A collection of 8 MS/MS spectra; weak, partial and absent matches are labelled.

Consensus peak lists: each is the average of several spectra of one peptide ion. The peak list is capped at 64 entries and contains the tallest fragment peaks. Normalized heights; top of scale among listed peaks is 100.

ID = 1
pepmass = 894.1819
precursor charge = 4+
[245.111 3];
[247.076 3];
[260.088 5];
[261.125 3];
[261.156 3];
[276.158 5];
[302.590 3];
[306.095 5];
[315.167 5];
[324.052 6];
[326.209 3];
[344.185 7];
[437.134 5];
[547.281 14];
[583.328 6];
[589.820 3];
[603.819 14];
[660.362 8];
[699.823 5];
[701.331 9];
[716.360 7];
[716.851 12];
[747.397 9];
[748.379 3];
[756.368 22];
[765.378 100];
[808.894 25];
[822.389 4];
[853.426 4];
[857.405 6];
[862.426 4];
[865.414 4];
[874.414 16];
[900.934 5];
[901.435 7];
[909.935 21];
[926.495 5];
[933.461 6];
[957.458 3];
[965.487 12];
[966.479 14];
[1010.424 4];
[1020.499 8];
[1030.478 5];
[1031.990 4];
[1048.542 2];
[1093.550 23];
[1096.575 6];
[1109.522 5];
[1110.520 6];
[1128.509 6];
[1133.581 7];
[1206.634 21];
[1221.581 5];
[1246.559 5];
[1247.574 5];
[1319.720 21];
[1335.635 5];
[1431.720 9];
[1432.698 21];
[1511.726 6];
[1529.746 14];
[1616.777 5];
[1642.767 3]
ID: DMIQNHLLQILC(cam)M(ox)IAM(ox)SPPSDLSADSIRDEK
Confidence: 98%
Lower-ranked matches: none
Residues the ladder does not order: I3-L8, C12-M16, S20-D21, R28-D29, E30-K31
Fragment annotation: y14²⁺ at 765.38, y15²⁺ at 808.89, b9 at 1093.55, y14-H2O²⁺ at 756.37, y13 at 1432.70, b10 at 1206.63, b11 at 1319.72, b8 iso1 at 966.48, b10²⁺ at 603.82, y14 at 1529.75, y4 at 547.28, y13²⁺ at 716.85, b8 at 965.49, y6 at 747.40, y9 at 1020.50, y5 at 660.36, y10 at 1133.58, y14-H2O at 1511.73, y8 at 933.46, y15 at 1616.78, y2 at 276.16, y12 at 1335.64, y7 at 862.43, y30⁴⁺ at 865.41, b2 at 247.08, int. M(ox)I at 261.13

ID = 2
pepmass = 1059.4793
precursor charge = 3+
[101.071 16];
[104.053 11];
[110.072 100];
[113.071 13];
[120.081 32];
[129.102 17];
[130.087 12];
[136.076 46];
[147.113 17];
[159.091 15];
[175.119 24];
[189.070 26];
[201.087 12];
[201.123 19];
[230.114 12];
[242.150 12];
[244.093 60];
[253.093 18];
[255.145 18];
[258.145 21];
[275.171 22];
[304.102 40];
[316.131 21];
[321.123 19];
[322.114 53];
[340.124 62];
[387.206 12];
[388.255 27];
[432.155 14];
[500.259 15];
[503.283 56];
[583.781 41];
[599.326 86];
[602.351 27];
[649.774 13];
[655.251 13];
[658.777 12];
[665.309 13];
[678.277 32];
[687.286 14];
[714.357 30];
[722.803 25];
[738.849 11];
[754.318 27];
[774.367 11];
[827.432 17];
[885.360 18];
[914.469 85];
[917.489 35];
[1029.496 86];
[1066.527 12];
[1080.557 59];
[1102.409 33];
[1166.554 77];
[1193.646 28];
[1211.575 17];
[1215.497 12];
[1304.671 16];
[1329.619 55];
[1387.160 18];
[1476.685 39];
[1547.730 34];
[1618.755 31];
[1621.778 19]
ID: DSHPM(ox)AVMC(cam)GITGALAAFYHDSLDVNN(deam)PR
Confidence: 50%
Lower-ranked matches: DSHPM(ox)AVMC(cam)GITGALAAFYHDSLDVN(deam)NPR - 40%
Same sequence; the site is what is uncertain.
Fragment annotation for the first candidate: imm. H at 110.07, y19-NH3²⁺ at 1029.50, b3 at 340.12, b3-H2O at 322.11, imm. Y at 136.08, b10 at 1102.41, imm. F at 120.08, b13-H2O²⁺ at 678.28, b7 at 754.32, b14²⁺ at 722.80, y1 at 175.12, int. PM(ox)A at 316.13, b8 at 885.36, y2-NH3 at 255.15, b13²⁺ at 687.29, b6 at 655.25, b12-H2O²⁺ at 649.77, b11 at 1215.50, y20²⁺ at 1066.53, int. GAL at 242.15, b12²⁺ at 658.78, int. TGA at 230.11, imm. M at 104.05

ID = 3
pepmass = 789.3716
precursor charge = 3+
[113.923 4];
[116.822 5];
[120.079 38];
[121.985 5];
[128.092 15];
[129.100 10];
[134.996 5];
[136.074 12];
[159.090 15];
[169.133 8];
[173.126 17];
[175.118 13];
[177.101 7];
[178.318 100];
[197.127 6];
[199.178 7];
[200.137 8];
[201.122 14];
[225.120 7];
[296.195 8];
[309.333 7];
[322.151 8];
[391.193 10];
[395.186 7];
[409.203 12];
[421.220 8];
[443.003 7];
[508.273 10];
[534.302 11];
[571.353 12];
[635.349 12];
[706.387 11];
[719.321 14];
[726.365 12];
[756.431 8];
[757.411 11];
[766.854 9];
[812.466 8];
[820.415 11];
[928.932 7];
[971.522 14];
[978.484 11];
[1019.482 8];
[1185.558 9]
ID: ELTTVM(ox)SN(deam)SFGFGGTNATLVM(ox)R
Confidence: 85%
Lower-ranked matches: none
Residues the ladder does not order: E1-G13, G14-T15
Fragment annotation: imm. F at 120.08, y10-CH4SO at 971.52, y1 at 175.12, y5 at 635.35, y5-CH4SO at 571.35, y6 at 706.39, y4 at 534.30, y7 at 820.42, y9 at 978.48, y2 at 322.15, y3 at 421.22, y7-CH4SO at 756.43, b2-H2O at 225.12

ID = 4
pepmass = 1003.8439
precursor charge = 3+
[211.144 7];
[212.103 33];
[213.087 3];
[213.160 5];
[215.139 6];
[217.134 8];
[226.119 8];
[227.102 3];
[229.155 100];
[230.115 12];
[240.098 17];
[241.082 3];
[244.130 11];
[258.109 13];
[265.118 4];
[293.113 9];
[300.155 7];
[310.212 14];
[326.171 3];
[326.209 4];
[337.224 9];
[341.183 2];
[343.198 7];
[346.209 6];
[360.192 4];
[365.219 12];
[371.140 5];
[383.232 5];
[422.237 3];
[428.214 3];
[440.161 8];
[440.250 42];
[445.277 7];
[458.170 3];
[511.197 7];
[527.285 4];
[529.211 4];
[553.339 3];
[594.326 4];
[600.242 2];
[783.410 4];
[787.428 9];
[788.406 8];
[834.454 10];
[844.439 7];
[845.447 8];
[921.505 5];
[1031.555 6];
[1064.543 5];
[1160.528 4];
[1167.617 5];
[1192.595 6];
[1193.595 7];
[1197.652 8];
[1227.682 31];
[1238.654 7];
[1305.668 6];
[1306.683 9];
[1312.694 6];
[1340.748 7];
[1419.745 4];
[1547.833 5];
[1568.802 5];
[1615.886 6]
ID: E(pyro)QMSAAGFTLAGADH(ox)AIIPVMLGDAVVAQK
Confidence: 65%
Lower-ranked matches: E(pyro)QMSAAGFTLAGADHAIIPVM(ox)LGDAVVAQK - 20%; E(pyro)QM(ox)SAAGFTLAGADHAIIPVMLGDAVVAQK - 5%
Same sequence; the site is what is uncertain.
Fragment annotation for the first candidate: a2 at 212.10, y12 at 1227.68, b2 at 240.10, int. IPV at 310.21, int. SAA at 230.12, y8 at 787.43, b4-H2O at 440.16, y13 at 1340.75, y4 at 445.28, b5-H2O at 511.20, int. TLAG at 343.20, y10 at 1031.56, y3 at 346.21, b3 at 371.14, b5 at 529.21, b4 at 458.17, b6 at 600.24

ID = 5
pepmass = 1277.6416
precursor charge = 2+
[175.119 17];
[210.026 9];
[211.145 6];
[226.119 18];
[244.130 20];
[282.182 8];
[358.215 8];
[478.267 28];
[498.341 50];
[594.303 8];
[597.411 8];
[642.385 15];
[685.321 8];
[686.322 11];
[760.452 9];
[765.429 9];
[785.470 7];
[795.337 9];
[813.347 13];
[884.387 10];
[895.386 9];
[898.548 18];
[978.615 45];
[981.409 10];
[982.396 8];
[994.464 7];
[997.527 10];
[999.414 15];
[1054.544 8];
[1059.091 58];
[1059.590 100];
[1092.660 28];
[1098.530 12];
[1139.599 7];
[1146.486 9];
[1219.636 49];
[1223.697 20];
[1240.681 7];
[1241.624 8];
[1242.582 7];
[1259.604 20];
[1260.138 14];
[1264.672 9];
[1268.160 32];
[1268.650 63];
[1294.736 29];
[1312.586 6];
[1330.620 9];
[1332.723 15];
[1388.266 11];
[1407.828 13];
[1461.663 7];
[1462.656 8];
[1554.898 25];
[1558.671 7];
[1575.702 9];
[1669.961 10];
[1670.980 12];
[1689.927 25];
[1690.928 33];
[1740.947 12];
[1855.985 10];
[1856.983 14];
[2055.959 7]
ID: EFGIN(deam)HDADFLAMNPNGLVPLLR
Confidence: 80%
Lower-ranked matches: EFGINHDADFLAMN(deam)PNGLVPLLR - 15%
Same sequence; the site is what is uncertain.
Fragment annotation for the first candidate: prec-H2O²⁺ at 1268.65, y4 at 498.34, y9 at 978.62, y12 at 1294.74, y10 at 1092.66, y14 at 1554.90, y11 at 1223.70, y1 at 175.12, y17 iso1 at 1856.98, y13 at 1407.83, y16 at 1740.95, y17 at 1855.99, y5 at 597.41, b9-H2O at 982.40, b13 at 1462.66, y19²⁺ at 1054.54, y21²⁺ at 1139.60, b14-H2O at 1558.67

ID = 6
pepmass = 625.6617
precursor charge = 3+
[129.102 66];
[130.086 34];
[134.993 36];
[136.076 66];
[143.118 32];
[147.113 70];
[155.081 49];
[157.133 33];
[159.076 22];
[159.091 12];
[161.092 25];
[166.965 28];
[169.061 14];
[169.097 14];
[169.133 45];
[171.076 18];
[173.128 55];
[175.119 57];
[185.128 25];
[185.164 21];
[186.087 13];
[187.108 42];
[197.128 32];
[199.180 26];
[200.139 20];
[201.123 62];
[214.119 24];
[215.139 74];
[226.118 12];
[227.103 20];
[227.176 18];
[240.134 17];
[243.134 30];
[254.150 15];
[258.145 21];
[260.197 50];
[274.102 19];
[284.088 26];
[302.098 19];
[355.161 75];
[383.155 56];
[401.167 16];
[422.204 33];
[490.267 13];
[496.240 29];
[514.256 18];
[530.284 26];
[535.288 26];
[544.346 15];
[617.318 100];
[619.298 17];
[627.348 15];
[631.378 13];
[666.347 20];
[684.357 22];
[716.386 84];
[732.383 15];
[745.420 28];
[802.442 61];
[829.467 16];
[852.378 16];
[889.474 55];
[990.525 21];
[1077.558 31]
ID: EGDVLLGISTSGN(deam)SANVIK
Confidence: 95%
Lower-ranked matches: none
Residues the ladder does not order: E1-D3, L6-G7, I8-N13, A15-V17
Fragment annotation: y1 at 147.11, y1-H2O at 129.10, b4-H2O at 383.16, y2 at 260.20, y1-NH3 at 130.09, b3-H2O at 284.09, b7 at 684.36, a2 at 159.08, int. GIS at 258.15, b7-H2O at 666.35, a3 at 274.10, b3 at 302.10, b5 at 514.26, int. GIS-H2O at 240.13, b4 at 401.17, y5 at 544.35, b2-H2O at 169.06, y6 at 631.38

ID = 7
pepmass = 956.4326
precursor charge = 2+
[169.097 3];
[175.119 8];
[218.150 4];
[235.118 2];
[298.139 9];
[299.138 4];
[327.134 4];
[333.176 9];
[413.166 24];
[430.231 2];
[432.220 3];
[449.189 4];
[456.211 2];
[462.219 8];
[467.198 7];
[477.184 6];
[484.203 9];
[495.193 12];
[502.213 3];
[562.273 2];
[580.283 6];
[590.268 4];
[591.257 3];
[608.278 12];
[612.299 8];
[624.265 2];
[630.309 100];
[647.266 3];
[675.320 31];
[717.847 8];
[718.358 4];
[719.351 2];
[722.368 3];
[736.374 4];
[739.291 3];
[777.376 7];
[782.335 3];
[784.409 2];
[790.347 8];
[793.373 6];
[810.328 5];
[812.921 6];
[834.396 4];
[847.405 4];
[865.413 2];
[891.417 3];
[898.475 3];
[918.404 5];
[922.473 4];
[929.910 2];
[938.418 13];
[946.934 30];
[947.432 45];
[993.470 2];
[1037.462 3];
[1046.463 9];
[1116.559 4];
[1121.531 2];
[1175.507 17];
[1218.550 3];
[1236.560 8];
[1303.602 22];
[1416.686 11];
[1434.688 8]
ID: EN(deam)NHLKEQQN(deam)GWQER
Confidence: 80%
Lower-ranked matches: ENN(deam)HLKEQQN(deam)GWQER - 20%
Same sequence; the site is what is uncertain.
Fragment annotation for the first candidate: prec-H2O²⁺ at 947.43, y5 at 675.32, y10 at 1303.60, y9 at 1175.51, y11 at 1416.69, y8 at 1046.46, y1 at 175.12, y6 at 790.35, y12²⁺ at 777.38, y7 at 918.40, y13²⁺ at 834.40, y3 at 432.22, b5-H2O at 591.26, b6-H2O at 719.35

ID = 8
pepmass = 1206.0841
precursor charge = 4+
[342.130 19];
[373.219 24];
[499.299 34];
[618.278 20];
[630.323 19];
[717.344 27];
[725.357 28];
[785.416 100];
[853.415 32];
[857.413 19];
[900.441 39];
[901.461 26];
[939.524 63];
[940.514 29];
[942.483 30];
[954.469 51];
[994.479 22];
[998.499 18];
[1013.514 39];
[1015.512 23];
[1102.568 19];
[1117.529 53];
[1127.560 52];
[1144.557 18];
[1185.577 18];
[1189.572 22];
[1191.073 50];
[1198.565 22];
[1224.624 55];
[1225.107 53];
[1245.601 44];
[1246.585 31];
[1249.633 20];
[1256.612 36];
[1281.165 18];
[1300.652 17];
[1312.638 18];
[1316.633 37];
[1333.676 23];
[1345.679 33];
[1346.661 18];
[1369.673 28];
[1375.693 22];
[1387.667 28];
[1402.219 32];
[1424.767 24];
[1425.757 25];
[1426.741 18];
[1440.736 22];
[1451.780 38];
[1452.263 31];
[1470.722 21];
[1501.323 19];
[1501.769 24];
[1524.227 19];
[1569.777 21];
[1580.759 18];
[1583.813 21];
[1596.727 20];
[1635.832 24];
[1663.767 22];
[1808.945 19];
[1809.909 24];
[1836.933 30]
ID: E(pyro)LESISPN(deam)AAATQVDGTQM(ox)SLLSVPEETSPAVEALENLDPDSLTPR
Confidence: 55%
Lower-ranked matches: none
Fragment annotation: y7 at 785.42, y10 at 1127.56, y8 at 900.44, y11 at 1256.61, y17 at 1836.93, y3 at 373.22, y13 at 1440.74, y14 at 1569.78

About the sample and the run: The sample was prepared from Escherichia coli. The data were collected using HCD fragmentation.